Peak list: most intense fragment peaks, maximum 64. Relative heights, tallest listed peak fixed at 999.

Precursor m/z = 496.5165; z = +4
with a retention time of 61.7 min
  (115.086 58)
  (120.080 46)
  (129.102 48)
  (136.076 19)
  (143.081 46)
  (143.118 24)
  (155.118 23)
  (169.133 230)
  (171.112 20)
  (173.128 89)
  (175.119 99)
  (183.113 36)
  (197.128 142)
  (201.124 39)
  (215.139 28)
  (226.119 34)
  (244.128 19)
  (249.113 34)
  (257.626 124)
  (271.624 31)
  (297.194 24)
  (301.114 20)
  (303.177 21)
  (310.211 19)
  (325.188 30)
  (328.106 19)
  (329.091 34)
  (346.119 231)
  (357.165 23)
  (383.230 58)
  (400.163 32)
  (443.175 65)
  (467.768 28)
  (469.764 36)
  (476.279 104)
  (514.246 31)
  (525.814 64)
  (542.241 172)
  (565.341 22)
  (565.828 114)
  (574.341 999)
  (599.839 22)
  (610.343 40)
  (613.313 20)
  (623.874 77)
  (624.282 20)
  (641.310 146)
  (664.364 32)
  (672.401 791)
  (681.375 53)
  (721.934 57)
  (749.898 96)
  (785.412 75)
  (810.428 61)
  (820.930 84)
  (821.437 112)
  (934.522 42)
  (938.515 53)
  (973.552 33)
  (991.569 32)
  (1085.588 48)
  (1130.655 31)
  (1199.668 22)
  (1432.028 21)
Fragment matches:
115.086  a2
120.080  imm. F
143.081  b2
175.119  y1
226.119  b3-H2O
244.128  b3
303.177  y2
325.188  b4-H2O
469.764  y8++
599.839  y10++
610.343  y5
664.364  y11++
681.375  y6
749.898  y13++
785.412  y14++
810.428  y7
820.930  y15++
821.437  y15++ 13C
938.515  y8
1085.588  y9
Likeliest peptide: AATVAAGNELFKEALGHQR [99%]
Molecular formula: C86H139N27O27
Theoretical neutral mass: 1982.0334 Da
Error: +1.8 ppm
Share of listed intensity explained: 20%
Backbone bonds with an ion: 14 of 18
From protein: Dense granule protein GRA12 (GRA12, S8GHD8)
Taxon: Toxoplasma gondii
Neutral mass: 1982.037 Da

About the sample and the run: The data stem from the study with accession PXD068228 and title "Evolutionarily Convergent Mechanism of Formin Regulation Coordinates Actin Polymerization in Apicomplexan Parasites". Taxonomy: Toxoplasma gondii ME49. The sample: strain: ME49; extract: in-gel tryptic digest. Proteolysis: trypsin. Data were collected on Orbitrap Eclipse.